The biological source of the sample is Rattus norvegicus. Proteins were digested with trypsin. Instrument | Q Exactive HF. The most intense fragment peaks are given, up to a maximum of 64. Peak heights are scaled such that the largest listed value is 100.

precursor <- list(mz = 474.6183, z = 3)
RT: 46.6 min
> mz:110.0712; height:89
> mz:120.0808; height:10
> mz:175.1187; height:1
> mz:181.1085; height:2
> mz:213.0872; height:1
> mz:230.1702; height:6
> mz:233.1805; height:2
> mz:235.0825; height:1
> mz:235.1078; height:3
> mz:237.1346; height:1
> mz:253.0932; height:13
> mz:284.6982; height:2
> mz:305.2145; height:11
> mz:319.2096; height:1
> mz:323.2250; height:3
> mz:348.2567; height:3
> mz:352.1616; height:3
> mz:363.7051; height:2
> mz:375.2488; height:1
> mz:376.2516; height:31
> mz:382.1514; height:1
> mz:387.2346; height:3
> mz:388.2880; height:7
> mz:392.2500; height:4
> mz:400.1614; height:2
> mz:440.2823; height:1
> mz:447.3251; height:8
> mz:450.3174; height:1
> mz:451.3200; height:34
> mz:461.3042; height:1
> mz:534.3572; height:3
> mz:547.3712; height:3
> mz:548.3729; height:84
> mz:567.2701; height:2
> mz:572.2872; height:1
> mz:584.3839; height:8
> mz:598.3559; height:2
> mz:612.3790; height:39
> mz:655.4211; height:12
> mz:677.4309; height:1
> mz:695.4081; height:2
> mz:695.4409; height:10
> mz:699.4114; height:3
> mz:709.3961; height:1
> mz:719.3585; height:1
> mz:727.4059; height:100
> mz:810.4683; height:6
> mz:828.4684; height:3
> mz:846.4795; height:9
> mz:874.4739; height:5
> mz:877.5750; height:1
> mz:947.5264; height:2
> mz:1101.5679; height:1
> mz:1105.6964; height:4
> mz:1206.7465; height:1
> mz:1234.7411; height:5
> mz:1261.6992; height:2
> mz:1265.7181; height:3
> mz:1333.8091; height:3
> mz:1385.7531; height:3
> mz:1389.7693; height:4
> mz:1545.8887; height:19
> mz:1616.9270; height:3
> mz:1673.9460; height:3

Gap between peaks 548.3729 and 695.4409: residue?
Taking the difference yields 147.0680, in agreement with phenylalanine (F), residue mass 147.0684.

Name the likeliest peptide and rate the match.
[TMTpro]-AVHDFPK[TMTpro] [confident, 99%]

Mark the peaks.
110.0712  imm H
120.0808  imm F
237.1346  int VH
253.0932  int HD
305.2145  tag ion
348.2567  a1
352.1616  int VHD
376.2516  b1
400.1614  int HDF
447.3251  a2
451.3200  y1
548.3729  y2
584.3839  a3
612.3790  b3
677.4309  y3-H2O
695.4409  y3
699.4114  a4
709.3961  b4-H2O
727.4059  b4
810.4683  y4
846.4795  a5
874.4739  b5
947.5264  y5